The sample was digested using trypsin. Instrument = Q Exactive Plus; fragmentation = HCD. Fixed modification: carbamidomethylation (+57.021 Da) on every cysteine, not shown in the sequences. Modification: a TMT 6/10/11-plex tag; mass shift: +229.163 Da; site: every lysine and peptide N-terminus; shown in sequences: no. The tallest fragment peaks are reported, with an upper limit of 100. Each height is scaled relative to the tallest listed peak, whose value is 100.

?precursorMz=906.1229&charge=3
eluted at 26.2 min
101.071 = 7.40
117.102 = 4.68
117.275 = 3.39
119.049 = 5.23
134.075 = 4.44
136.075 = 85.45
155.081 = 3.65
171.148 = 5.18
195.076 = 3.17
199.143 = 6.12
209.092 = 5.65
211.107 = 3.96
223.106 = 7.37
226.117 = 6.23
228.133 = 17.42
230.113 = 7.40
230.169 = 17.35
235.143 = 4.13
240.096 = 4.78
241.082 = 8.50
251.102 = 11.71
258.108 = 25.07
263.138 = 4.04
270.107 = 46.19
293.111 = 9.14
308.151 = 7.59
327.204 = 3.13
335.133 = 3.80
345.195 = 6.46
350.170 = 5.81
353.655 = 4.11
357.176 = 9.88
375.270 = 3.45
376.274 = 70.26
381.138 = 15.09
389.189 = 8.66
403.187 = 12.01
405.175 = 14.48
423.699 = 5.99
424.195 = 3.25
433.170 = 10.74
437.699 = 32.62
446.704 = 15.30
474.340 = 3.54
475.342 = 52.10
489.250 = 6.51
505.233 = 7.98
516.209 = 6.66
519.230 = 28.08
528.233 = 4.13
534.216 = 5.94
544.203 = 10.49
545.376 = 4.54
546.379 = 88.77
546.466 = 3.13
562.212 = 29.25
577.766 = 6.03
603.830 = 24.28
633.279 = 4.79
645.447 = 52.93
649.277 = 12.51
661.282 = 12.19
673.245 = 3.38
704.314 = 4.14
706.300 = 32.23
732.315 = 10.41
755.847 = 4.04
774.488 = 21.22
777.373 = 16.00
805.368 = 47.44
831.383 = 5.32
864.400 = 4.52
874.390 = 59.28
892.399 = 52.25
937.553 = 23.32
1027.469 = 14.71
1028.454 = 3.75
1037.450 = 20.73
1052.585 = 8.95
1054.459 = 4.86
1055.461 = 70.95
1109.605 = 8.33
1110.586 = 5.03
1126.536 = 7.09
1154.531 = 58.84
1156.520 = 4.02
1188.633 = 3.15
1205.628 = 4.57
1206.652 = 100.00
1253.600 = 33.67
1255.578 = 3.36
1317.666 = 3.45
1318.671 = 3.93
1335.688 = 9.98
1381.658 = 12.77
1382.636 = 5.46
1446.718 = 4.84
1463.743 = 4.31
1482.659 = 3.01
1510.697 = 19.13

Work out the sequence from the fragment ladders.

Precursor record: m/z 906.1229 | charge 3+ | neutral mass 2715.347 Da.

y series | from C-terminus | start H2O + H+ (19.018):
y1 376.274: +357.256 = K(+229.16)
y2 475.342: +99.068 = V
y3 546.379: +71.037 = A
y4 645.447: +99.068 = V
y5 774.488: +129.041 = E
y6 937.553: +163.065 = Y
y7 1052.585: +115.032 = D
y8 1109.605: +57.020 = G
y9 1206.652: +97.047 = P
y10 1335.688: +129.036 = E
y11 1463.743: +128.055 = Q
From the last y ion to the whole peptide (MH+): 1252.61 = a gap, left open

b-ion series, N-terminus onward, starting at 1.007 (a proton):
b1 345.195: +344.188 = D with the terminal +229.16
b3 489.250: +144.055 = a gap, perhaps G + S
b4 649.277: +160.027 = C(+57.02)
b5 706.300: +57.023 = G
b6 805.368: +99.068 = V
b7 892.399: +87.031 = S
b8 1055.461: +163.062 = Y
b9 1154.531: +99.070 = V
b10 1253.600: +99.069 = V
b11 1381.658: +128.058 = Q
b12 1510.697: +129.039 = E

From these steps alone: D[gap 144.055]CGVSYVVQEPGDYEVAVK.

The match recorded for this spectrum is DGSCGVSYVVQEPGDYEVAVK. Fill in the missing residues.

144.055 Da is GS, whose residues add up to 144.053.
Peptide mass: 2715.347 Da (calculated).

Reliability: secure
Peak annotations: 101.07 = immonium Q | 136.08 = immonium Y | 155.08 = int PG | 171.15 = int VV-CO | 199.14 = int VV | 223.11 = int SY-CO | 228.13 = int VQ | 230.11 = int QE-CO | 230.17 = intact tag | 235.14 = int YV-CO | 240.10 = int QE-H2O | 251.10 = int SY | 258.11 = int QE | 263.14 = int YV | 270.11 = int PGD | 293.11 = int YE | 327.20 = int VVQ | 345.20 = b1 | 350.17 = int VSY | 357.18 = int VQE | 376.27 = y1 | 433.17 = int PGDY | 475.34 = y2 | 489.25 = b3 | 546.38 = y3 | 562.21 = int PGDYE | 603.83 = y9++ | 645.45 = y4 | 649.28 = b4 | 661.28 = int PGDYEV | 706.30 = b5 | 774.49 = y5 | 777.37 = a6 | 805.37 = b6 | 864.40 = a7 | 874.39 = b7-H2O | 892.40 = b7 | 937.55 = y6 | 1027.47 = a8 | 1037.45 = b8-H2O | 1052.59 = y7 | 1055.46 = b8 | 1109.61 = y8 | 1126.54 = a9 | 1154.53 = b9 | 1188.63 = y9-H2O | 1206.65 = y9 | 1253.60 = b10 | 1318.67 = y10-NH3 | 1335.69 = y10 | 1381.66 = b11 | 1446.72 = y11-NH3 | 1463.74 = y11 | 1510.70 = b12